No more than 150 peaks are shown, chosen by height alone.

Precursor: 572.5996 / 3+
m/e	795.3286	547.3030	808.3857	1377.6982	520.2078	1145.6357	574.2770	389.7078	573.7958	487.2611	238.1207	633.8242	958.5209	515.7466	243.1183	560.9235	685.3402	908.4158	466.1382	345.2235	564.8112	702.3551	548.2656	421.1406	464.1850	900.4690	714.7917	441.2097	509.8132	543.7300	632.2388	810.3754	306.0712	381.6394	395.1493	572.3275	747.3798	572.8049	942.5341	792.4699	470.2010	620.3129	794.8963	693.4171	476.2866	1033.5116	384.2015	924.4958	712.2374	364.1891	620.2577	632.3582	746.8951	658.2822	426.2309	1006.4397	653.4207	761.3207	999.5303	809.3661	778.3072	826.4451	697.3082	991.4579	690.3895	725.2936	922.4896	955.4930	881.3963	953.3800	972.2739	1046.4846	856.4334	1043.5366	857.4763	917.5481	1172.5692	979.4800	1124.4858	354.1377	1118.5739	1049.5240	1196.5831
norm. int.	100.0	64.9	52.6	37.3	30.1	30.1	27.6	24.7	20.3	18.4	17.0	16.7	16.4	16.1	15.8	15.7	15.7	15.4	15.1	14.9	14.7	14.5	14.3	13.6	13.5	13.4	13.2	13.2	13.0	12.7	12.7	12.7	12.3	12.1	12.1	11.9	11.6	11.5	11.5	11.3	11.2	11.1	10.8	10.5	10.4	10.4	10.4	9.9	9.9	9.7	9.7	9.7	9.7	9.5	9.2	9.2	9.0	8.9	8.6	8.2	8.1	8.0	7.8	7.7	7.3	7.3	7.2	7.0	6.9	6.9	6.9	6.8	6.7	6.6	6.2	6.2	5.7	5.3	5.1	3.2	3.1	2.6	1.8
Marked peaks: 345.2235 = y3 +GIR, 547.3030 = y5 +AM, 808.3857 = y7 +TC[Carbamidomethyl], 1049.5240 = y10 +GAI, 1196.5831 = y11 +F, 520.2078 = b4, 795.3286 = b7 +FGA, 908.4158 = b8 +I, 714.7917 = b13 2+, 354.1377 = b6-NH3 2+, 778.3072 = b7-NH3, 991.4579 = b9-H2O
Top candidate: NHMHFGAITC[Carbamidomethyl]AMGIR
Probability correct: 99%
Molecular formula: C72H114N24O19S3
Theoretical neutral mass: 1714.7854 Da
Precursor mass error: -4.9 ppm
Matched intensity: 27%
Measured neutral mass: 1714.777 Da

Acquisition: The sample material stems from Mus musculus. Sample conditions: material: sperm from caudal epididymis; time: 8 weeks old; multiplexed genotypes: Tmem232 knockout and wild type. Enzyme used for proteolysis: trypsin. Spectrometer: timsTOF Pro. The software merged each recognised isotope cluster into one peak at charge 1.